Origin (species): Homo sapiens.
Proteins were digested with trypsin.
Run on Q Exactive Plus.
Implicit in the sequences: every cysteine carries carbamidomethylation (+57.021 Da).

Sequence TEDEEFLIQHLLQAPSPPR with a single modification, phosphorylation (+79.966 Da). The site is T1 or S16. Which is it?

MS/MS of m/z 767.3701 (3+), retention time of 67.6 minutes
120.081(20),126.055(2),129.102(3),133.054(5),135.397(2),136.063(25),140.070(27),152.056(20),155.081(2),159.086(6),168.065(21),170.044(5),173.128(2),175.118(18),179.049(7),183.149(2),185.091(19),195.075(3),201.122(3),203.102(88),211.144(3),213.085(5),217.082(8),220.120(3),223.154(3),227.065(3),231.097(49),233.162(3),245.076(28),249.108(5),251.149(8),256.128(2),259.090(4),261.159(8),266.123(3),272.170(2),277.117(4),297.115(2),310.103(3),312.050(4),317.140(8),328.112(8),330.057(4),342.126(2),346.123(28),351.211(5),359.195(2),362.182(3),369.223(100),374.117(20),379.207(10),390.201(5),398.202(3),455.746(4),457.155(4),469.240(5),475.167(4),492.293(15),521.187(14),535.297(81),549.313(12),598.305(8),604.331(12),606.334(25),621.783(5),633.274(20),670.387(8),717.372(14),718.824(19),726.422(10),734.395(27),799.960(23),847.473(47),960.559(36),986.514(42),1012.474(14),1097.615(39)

The signal assigned to b2 at 231.097, b3 at 346.123 and y5 at 633.274 is compatible with S16 and not with T1. The modification is assigned to S16: TEDEEFLIQHLLQAPS[Phospho]PPR.

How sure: almost certain
Peak identities:
120.081,immonium F
175.118,y1
203.102,a2
213.085,b2-H2O
217.082,ED-CO internal
223.154,HL-CO internal
227.065,ED-H2O internal
231.097,b2
233.162,FL-CO internal
245.076,ED internal
251.149,HL internal
259.090,EE internal
261.159,FL internal
266.123,QH internal
272.170,y2
277.117,EF internal
317.140,y5^2
328.112,b3-H2O
346.123,b3
351.211,y3-H2O
369.223,y3
374.117,EDE internal
379.207,IQH internal
390.201,EFL internal
457.155,b4-H2O
475.167,b4
492.293,LIQH internal
521.187,DEEF internal
535.297,y5-H3PO4
549.313,y10-H3PO4^2
598.305,y10^2
606.334,y6-H3PO4
621.783,b10^2
633.274,y5
726.422,y13-H3PO4^2
734.395,y7-H3PO4
799.960,y14-H3PO4^2
847.473,y8-H3PO4
960.559,y9-H3PO4
986.514,y17-H3PO4^2
1097.615,y10-H3PO4